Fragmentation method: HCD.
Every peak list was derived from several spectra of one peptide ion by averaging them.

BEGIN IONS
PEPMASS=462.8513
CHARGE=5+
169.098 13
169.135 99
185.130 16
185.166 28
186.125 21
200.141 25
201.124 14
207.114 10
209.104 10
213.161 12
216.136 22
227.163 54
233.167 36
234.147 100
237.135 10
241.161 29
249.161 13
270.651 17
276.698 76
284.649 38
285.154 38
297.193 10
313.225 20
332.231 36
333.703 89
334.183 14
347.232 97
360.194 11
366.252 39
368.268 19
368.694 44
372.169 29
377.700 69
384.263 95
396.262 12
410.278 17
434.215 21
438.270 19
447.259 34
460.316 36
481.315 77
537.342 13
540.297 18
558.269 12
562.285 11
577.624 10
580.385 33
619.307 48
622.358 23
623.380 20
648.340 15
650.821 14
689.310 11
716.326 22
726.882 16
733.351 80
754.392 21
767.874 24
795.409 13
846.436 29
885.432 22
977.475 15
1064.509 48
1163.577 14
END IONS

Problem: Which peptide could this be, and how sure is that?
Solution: ALKAPVPVYAHVSMINGDDGKK - 99%

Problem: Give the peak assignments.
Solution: 185.13 (b2); 241.16 (b5(2+)); 285.15 (internal-ING); 297.19 (internal-KAP); 313.23 (b3); 332.23 (y3); 334.18 (internal-VYA); 360.19 (internal-PVY); 366.25 (b4-H2O); 372.17 (internal-YAH); 384.26 (b4); 396.26 (internal-KAPV); 410.28 (internal-LKAP); 434.22 (y12(3+)); 447.26 (y4); 481.32 (b5); 562.29 (y5); 577.62 (y16(3+)); 580.39 (b6); 619.31 (y6); 650.82 (y12(2+)); 716.33 (y7-NH3); 733.35 (y7); 767.87 (y14(2+)); 846.44 (y8); 977.48 (y9); 1064.51 (y10); 1163.58 (y11)

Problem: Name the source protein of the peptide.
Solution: Glutamate--tRNA ligase (gltX, P04805), residues 216 to 237.

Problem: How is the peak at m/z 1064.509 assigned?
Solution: Identity of m/z 1064.509: y10 - the last 10 residues (SMINGDDGKK), charge 1+.

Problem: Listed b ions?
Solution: b2, b3, b4, b5 and b6.